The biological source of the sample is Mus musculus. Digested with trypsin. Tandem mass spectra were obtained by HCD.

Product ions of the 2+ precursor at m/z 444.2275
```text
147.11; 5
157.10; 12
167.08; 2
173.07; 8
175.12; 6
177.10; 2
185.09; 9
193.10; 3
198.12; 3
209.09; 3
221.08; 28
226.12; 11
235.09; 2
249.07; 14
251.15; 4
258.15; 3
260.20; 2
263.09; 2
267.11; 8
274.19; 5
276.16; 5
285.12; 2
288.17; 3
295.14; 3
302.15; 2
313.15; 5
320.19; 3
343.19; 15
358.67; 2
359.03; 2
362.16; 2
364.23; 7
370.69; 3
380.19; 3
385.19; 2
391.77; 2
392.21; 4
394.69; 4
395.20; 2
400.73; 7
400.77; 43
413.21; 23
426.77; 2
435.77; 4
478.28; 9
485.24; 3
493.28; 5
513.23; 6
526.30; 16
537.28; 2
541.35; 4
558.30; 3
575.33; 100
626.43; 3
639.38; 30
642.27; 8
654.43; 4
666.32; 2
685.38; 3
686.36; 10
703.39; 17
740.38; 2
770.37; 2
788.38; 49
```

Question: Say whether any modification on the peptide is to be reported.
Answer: Yes, the peptide bears methylthio (MMTS) blocking on C2.

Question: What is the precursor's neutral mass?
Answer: 886.440 Da, found by subtracting 1.00728 from the m/z and multiplying the difference by 2.

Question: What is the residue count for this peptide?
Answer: The peptide is 7 residues long.

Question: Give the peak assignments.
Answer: y1 +K (147.11), y2 +E (276.16), y3 +H (413.21), y4 +L (526.30), y5 +L (639.38), y5 2+ (320.19), y6 +C(mmts) (788.38), y6 2+ (394.69), b2 +VC(mmts) (249.07), b3 +L (362.16), y2-H2O (258.15), y3-H2O (395.20), y6-H2O (770.37), a2 (221.08), internal-LLH (364.23), internal-LHE (380.19), internal-LLHE (493.28), internal-C(mmts)LLH (513.23)

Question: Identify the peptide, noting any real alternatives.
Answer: VC(mmts)LLHEK
Match probability: 99%
Probably co-isolated: SPQPGFVR, charge 2, m/z 444.24; its peaks: y1 (175.12), b2 (185.09), y2 (274.19), b3 (313.15), y4 (478.28), y5 (575.33), y6 (703.39)